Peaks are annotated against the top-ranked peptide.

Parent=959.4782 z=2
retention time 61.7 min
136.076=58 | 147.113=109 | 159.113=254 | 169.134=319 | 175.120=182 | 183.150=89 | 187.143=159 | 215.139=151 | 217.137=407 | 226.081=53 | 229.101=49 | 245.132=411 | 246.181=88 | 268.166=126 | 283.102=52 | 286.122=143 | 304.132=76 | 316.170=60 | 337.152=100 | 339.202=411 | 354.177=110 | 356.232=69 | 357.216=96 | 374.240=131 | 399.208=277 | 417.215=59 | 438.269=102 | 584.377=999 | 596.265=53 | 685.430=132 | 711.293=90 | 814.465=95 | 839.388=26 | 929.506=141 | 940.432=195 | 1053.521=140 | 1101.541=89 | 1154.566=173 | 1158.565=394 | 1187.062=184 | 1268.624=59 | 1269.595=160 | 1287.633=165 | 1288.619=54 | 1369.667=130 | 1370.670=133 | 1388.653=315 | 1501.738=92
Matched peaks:
| m/z | ion |
|---|---|
| 147.11 | y1 |
| 187.14 | internal-TL-CO |
| 215.14 | internal-TL |
| 217.14 | a2 |
| 245.13 | b2 |
| 246.18 | y2 |
| 286.12 | internal-MAT-H2O |
| 304.13 | internal-MAT |
| 316.17 | b3 |
| 339.20 | internal-PLQ |
| 356.23 | y3-H2O |
| 357.22 | y3-NH3 |
| 374.24 | y3 |
| 399.21 | b4-H2O |
| 417.22 | b4 |
| 438.27 | internal-PLQV |
| 584.38 | y5 |
| 685.43 | y6 |
| 814.47 | y7 |
| 1101.54 | y10 |
| 1158.57 | y11 |
| 1269.60 | y12-H2O |
| 1388.65 | y13 |
| 1501.74 | y14 |
Match: LMATLTEGGDDETPLQVK, probability 99%
PTMs: none | Calculated monoisotopic mass: 1916.9401 Da | Mass error: +0.9 ppm | Bonds covered: 12 of 17 | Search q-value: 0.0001 | Neutral mass: 1916.942 Da | Residues whose order the peaks leave open: L1-M2, T6-E7, G9-D11, P14-L15

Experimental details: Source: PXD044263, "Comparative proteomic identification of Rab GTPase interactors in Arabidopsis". The material is from Arabidopsis thaliana. Sample conditions: strain: Col-0; material: roots; treatment: naphthyl acetic acid; dose: 5 µM; time: 3 days after treatment (17 days growth); medium: 0.3x Murashige and Skoog, 1% sucrose, liquid; extract: anti-GFP co-immunoprecipitation of crosslinked microsomes. Proteolysis was carried out with trypsin. Acquired on Q Exactive.